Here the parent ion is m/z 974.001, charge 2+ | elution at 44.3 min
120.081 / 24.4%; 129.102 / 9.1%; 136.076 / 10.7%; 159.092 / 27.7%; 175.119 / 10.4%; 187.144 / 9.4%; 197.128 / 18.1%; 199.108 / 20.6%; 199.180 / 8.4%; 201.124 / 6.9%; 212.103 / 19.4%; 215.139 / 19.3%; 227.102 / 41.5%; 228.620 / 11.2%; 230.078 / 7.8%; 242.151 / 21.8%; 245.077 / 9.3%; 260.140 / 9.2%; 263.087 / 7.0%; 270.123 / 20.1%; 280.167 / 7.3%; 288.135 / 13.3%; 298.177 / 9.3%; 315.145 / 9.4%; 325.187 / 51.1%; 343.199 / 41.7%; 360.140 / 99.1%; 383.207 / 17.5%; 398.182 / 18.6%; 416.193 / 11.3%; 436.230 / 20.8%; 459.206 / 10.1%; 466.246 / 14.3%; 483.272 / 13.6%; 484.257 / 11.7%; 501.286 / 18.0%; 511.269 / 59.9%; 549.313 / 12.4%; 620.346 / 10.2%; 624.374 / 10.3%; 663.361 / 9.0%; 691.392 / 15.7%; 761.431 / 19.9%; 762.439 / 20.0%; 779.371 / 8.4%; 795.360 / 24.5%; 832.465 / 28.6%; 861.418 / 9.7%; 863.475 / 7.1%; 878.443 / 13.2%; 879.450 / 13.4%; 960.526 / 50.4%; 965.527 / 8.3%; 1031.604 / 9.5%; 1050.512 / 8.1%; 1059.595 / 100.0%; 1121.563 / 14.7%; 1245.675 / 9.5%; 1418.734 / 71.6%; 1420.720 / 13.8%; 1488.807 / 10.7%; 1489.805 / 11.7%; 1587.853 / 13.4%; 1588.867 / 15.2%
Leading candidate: GALTWPSLAAAIHAQVPED
P(correct): 99%
PTMs: none
Elemental formula: C88H135N23O27
Calculated mass: 1945.9898 Da
Intensity explained: 43%
Backbone bonds with an ion: 9 of 18
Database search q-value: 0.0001
Neutral mass: 1945.987 Da
Fragment ions: W immonium (159.092), b3 (242.151), y2-H2O (245.077), y2 (263.087), int(PSL-H2O) (280.167), int(PSL) (298.177), b4-H2O (325.187), b4 (343.199), y3 (360.140), int(HAQV) (436.230), y4 (459.206), int(WPSL) (484.257), b5-H2O (511.269), y7 (795.360), y10 (1050.512), y11 (1121.563), y14 (1418.734), b15 (1488.807), b15 iso1 (1489.805), b16 (1587.853), b16 iso1 (1588.867)

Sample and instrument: Sample source (organism): Homo sapiens. The sample: strain: A431; treatment: BH3-mimetic cocktail (ABT-737 plus S63845); dose: 2.5 µM ABT-737, 0.5 µM S63845. Proteolysis: trypsin. The measurements used Orbitrap Eclipse as the mass spectrometer and HCD for fragmentation.